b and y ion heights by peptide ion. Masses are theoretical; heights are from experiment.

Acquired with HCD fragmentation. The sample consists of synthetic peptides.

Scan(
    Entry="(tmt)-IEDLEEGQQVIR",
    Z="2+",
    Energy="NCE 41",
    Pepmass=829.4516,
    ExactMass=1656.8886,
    peak_list=[
    (175.12, 859, "y1"),
    (288.20, 130, "y2"),
    (343.25, 380, "b1"),
    (387.27, 100, "y3"),
    (472.30, 280, "b2"),
    (479.75, 20, "y8^2+"),
    (515.33, 150, "y4"),
    (587.32, 999, "b3"),
    (643.39, 40, "y5"),
    (700.41, 729, "b4"),
    (829.45, 769, "y7"),
    (958.50, 250, "y8"),
    (1015.51, 150, "b7"),
    (1071.58, 330, "y9"),
    (1143.57, 110, "b8"),
    (1186.61, 80, "y10"),
    (1271.63, 40, "b9"),
    (1315.65, 90, "y11"),
    (1483.78, 60, "b11")
]
)

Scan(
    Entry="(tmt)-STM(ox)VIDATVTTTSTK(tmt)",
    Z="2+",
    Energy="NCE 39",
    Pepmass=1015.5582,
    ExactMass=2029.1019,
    peak_list=[
    (317.20, 659, "b1"),
    (376.28, 999, "y1"),
    (418.25, 670, "b2"),
    (477.32, 545, "y2"),
    (564.36, 659, "y3"),
    (565.29, 386, "b3"),
    (664.35, 272, "b4"),
    (665.40, 477, "y4"),
    (766.45, 431, "y5"),
    (777.44, 102, "b5"),
    (867.50, 568, "y6"),
    (892.46, 204, "b6"),
    (963.50, 91, "b7"),
    (966.57, 284, "y7"),
    (1064.55, 57, "b8"),
    (1067.61, 193, "y8"),
    (1138.65, 340, "y9"),
    (1253.68, 193, "y10"),
    (1366.76, 114, "y11")
]
)

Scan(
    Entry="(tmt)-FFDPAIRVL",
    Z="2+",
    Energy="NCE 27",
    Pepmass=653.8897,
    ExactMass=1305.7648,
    peak_list=[
    (231.17, 10, "y2"),
    (377.24, 40, "b1"),
    (524.31, 10, "b2"),
    (538.81, 70, "b7^2+"),
    (588.34, 50, "b8^2+"),
    (639.33, 979, "b3"),
    (668.45, 999, "y6"),
    (807.42, 20, "b5"),
    (930.54, 10, "y8")
]
)

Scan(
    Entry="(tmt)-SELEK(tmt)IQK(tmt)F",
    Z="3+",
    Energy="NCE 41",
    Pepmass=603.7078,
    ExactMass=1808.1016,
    peak_list=[
    (166.09, 212, "y1"),
    (317.20, 394, "b1"),
    (446.24, 923, "b2"),
    (523.34, 908, "y2"),
    (559.33, 409, "b3"),
    (561.38, 348, "y5^2+"),
    (579.86, 227, "b6^2+"),
    (625.90, 136, "y6^2+"),
    (643.89, 348, "b7^2+"),
    (651.40, 999, "y3"),
    (682.44, 333, "y7^2+"),
    (688.37, 666, "b4"),
    (746.96, 151, "y8^2+"),
    (764.49, 575, "y4")
]
)

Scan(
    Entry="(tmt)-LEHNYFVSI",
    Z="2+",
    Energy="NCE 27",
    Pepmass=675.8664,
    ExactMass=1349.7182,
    peak_list=[
    (219.13, 80, "y2"),
    (318.20, 30, "y3"),
    (362.20, 210, "b4^2+"),
    (443.73, 809, "b5^2+"),
    (465.27, 20, "y4"),
    (472.30, 10, "b2"),
    (517.27, 999, "b6^2+"),
    (566.80, 509, "b7^2+"),
    (609.36, 40, "b3"),
    (610.32, 170, "b8^2+"),
    (723.40, 40, "b4"),
    (886.46, 70, "b5"),
    (1033.53, 60, "b6"),
    (1132.60, 30, "b7")
]
)

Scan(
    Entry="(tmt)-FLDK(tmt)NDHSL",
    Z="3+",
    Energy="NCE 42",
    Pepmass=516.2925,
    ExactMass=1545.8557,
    peak_list=[
    (110.07, 999, "imm(H)"),
    (132.10, 70, "y1"),
    (219.13, 70, "y2"),
    (356.19, 20, "y3"),
    (377.24, 140, "b1"),
    (481.81, 170, "b4^2+"),
    (490.32, 110, "b2"),
    (538.83, 160, "b5^2+"),
    (596.34, 789, "b6^2+"),
    (605.35, 180, "b3")
]
)

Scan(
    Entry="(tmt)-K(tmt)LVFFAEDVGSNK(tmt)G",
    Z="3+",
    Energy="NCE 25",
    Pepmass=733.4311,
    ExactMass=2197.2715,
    peak_list=[
    (400.29, 190, "b3^2+"),
    (433.30, 48, "y2"),
    (473.83, 143, "b4^2+"),
    (547.36, 238, "b5^2+"),
    (582.88, 190, "b6^2+"),
    (634.37, 95, "y4"),
    (647.40, 999, "b7^2+"),
    (691.39, 476, "y5"),
    (704.92, 666, "b8^2+"),
    (754.45, 619, "b9^2+"),
    (782.96, 190, "b10^2+"),
    (790.46, 143, "y6"),
    (826.48, 48, "b11^2+"),
    (905.49, 95, "y7"),
    (1293.80, 95, "b7")
]
)

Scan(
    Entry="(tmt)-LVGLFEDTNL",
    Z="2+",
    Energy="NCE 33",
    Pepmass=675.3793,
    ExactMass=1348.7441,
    peak_list=[
    (132.10, 40, "y1"),
    (246.14, 170, "y2"),
    (343.25, 140, "b1"),
    (347.19, 30, "y3"),
    (442.32, 170, "b2"),
    (499.34, 180, "b3"),
    (612.43, 999, "b4"),
    (759.50, 679, "b5"),
    (888.54, 390, "b6"),
    (1003.57, 400, "b7"),
    (1104.61, 130, "b8"),
    (1218.66, 40, "b9")
]
)